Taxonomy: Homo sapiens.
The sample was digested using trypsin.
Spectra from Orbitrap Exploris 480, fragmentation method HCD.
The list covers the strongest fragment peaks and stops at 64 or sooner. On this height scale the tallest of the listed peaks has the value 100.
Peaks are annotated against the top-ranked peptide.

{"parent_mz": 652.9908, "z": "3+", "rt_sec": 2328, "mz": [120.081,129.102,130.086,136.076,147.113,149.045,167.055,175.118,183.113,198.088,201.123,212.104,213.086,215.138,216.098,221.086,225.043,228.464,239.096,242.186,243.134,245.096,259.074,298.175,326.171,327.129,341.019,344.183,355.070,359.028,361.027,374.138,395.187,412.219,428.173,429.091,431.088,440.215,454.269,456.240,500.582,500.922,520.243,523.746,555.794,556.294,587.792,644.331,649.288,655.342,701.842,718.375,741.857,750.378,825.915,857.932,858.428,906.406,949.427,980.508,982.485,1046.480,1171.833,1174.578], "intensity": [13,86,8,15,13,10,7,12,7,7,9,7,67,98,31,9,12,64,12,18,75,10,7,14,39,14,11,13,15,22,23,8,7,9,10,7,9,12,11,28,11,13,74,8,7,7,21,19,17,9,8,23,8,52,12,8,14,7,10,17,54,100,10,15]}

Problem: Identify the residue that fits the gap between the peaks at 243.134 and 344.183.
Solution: That is a gap of 101.049, so it matches threonine (T) (residue mass 101.048).

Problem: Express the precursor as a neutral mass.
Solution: 1955.951 Da, the result of (m/z minus 1.00728) times 3.

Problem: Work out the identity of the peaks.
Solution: 1046.480 y9 | 215.138 a2 | 129.102 y1-18 | 243.134 b2 | 520.243 y4 | 213.086 internal PD | 982.485 y9-64 | 750.378 y13^2+ | 326.171 b3-18 | 216.098 internal TN | 456.240 b8^2+ | 718.375 y13-64^2+ | 587.792 y10^2+ | 644.331 y11^2+ | 242.186 internal IK | 649.288 y5 | 1174.578 y10 | 327.129 internal NPD | 858.428 y15^2+ M+1 | 147.113 y1 | 344.183 b3 | 825.915 y15-64^2+ | 440.215 b4-18 | 454.269 internal PDIK | 245.096 internal PM[+15.9949] | 949.427 y8 | 701.842 y12^2+ | 741.857 y13-17^2+ | 523.746 y9^2+ | 857.932 y15^2+ | 374.138 internal EPM[+15.9949] | 130.086 y1-17 | 212.104 internal NP | 198.088 internal TN-18 | 556.294 y10-64^2+ M+1 | 555.794 y10-64^2+

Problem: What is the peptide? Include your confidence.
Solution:
- LETNPDIKPSNVEPM[+15.9949]EK | 99%

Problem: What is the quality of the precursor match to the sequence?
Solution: Calculated m/z: 652.9909; error: -0.2 ppm.